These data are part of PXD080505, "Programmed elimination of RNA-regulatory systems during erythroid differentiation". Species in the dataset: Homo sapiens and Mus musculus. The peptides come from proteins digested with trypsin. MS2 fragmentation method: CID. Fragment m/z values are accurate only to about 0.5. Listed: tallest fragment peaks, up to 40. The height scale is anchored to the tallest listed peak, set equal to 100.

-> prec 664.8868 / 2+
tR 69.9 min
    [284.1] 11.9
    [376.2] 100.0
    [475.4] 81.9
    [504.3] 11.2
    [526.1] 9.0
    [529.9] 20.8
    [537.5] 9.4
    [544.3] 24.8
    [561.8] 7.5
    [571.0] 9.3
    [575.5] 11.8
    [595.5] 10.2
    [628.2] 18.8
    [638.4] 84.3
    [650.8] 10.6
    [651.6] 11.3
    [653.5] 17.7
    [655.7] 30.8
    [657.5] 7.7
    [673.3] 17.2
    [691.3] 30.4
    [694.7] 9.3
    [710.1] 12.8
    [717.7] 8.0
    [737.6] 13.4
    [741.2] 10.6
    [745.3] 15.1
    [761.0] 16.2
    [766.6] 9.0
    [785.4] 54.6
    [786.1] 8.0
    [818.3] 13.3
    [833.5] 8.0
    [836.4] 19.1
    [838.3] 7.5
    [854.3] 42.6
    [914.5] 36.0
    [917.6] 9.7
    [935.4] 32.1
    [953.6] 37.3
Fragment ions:
y1 +K[+229.1629] 376.2
y2 +V 475.4
y3 +Y 638.4
y4 +F 785.4
y5 +E 914.5
y7²⁺ +LL 571.0
b5 544.3
b6 +F 691.3
b7 +Y 854.3
b8 +V 953.6
y7-H2O²⁺ 561.8
b3-H2O 284.1
b6-H2O 673.3
b7-H2O 836.4
b8-H2O 935.4
prec-H2O²⁺ 655.7
Potential peptides:
1. STLLEFYVK[+229.1629], probability 0.99
Modified residues: a TMT 6/10/11-plex tag on K9 | Molecular formula: C61[13C]4H102N11[15N]O17 | Theoretical neutral mass: 1327.7590 Da | Backbone bonds with an ion: 6 of 8 | Source protein: Stalled ribosome sensor GCN1 (Gcn1, E9PVA8) | Protein's organism: Mus musculus